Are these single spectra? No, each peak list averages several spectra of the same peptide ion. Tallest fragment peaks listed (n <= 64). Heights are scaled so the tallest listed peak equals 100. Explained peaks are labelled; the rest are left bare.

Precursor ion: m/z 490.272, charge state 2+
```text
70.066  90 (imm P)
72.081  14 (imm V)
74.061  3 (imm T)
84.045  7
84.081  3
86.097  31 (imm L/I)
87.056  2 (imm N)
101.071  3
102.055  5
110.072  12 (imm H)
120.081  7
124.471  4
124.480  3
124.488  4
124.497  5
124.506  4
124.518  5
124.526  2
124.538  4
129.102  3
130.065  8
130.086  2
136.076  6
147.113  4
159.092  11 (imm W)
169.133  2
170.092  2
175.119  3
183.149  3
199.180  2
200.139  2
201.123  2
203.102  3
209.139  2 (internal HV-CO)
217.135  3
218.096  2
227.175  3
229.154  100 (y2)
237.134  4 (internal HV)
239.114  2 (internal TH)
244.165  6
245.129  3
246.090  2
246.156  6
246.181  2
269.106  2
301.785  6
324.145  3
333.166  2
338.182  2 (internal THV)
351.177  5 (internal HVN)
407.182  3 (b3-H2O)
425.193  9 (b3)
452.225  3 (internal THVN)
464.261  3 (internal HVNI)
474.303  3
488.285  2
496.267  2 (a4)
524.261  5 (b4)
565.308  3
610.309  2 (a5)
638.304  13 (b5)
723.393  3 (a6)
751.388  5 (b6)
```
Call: WTHVNIPL
Probability: 0.98
Other candidates: nothing close
Bond coverage: 4 of 7
Protein: PTS system mannose-specific EIID component (manZ, P69805)

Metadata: Organism(s): Escherichia coli. Fragmentation = HCD.